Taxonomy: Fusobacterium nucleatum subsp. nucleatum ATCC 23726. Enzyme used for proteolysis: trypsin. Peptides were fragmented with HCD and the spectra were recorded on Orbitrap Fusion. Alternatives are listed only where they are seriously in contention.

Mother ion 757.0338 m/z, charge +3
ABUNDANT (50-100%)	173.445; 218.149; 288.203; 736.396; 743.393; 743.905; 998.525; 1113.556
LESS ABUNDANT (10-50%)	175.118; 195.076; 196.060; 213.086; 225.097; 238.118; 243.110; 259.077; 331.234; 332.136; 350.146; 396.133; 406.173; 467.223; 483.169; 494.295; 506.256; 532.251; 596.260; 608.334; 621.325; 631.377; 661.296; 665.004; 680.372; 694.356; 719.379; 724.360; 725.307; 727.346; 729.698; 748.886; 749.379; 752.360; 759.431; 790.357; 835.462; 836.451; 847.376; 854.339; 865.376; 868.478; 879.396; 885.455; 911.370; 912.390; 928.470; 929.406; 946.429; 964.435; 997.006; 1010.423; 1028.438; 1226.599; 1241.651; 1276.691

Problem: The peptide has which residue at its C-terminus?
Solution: Lysine (K)

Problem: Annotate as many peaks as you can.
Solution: 218.15 is y2 | 331.23 is y3 | 494.30 is y4 | 608.33 is y5 | 736.40 is y6 | 835.46 is y7 | 998.53 is y8 | 1113.56 is y9 | 1241.65 is y10 | 621.33 is y10^2 | 928.47 is y16^2 | 997.01 is y17^2 | 665.00 is y17^3 | 1028.44 is b9 | 719.38 is y6-NH3 | 213.09 is b2-CH4SO | 259.08 is b2-H2O | 350.15 is b3-CH4SO | 396.13 is b3-H2O | 483.17 is b4-H2O | 854.34 is b7-H2O | 964.44 is b9-CH4SO | 1010.42 is b9-H2O | 879.40 is b15-H2O^2 | 225.10 is int(HS) | 406.17 is int(QNY) | 467.22 is int(HSLE) | 506.26 is int(VKDY)

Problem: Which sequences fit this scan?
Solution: EM[+15.9949]HSLEEGVKDYVQNYLAK, 0.99